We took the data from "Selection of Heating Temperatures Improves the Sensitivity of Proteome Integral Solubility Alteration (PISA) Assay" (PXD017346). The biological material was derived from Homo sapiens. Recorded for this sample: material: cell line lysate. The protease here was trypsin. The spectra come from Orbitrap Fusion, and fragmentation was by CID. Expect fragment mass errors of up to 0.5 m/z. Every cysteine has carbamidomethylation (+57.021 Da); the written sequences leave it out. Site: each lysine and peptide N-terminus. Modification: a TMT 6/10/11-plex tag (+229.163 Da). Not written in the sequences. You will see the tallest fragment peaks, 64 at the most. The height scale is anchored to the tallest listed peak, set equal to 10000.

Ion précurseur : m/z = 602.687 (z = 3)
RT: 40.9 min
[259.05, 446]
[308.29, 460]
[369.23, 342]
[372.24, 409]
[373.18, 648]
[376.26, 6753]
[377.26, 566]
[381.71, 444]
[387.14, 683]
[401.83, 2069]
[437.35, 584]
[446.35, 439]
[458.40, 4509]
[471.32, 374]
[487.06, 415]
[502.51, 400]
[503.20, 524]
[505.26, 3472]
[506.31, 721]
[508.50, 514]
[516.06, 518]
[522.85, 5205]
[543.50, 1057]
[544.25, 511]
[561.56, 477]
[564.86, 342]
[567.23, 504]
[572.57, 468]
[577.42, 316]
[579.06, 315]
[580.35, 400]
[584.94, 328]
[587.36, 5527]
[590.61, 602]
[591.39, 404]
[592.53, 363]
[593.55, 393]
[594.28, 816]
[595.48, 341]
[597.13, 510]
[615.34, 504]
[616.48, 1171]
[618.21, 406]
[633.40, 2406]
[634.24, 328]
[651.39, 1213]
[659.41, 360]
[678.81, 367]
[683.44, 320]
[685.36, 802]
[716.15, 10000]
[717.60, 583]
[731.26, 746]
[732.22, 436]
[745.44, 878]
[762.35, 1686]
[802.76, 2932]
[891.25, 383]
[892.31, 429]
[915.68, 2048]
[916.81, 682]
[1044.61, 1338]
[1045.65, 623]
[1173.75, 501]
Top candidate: AAVFLALEEQEK
Match confidence: high, 99%
Modifications: only the fixed ones | Theoretical neutral mass: 1805.0340 Da | Share of listed intensity explained: 68% | Protein: Centrosomal protein 43 (CEP43, O95684) | Protein positions: 39-50 | Measured neutral mass: 1805.039 Da | Order not fixed by the main ion series: A1-A2, F4-A6
Fragment annotation: [(716.15, "b11^2"), (376.26, "y1"), (587.36, "b9^2"), (522.85, "b8^2"), (458.40, "b7^2"), (505.26, "y2"), (633.40, "y3"), (401.83, "b6^2"), (915.68, "b7"), (762.35, "y4"), (1044.61, "b8"), (651.39, "b10^2"), (506.31, "y2 M+1"), (916.81, "b7 M+1"), (1045.65, "b8 M+1"), (377.26, "y1 M+1"), (615.34, "y3-H2O"), (1173.75, "b9"), (381.71, "y4^2"), (372.24, "b2"), (471.32, "b3"), (634.24, "y3 M+1")]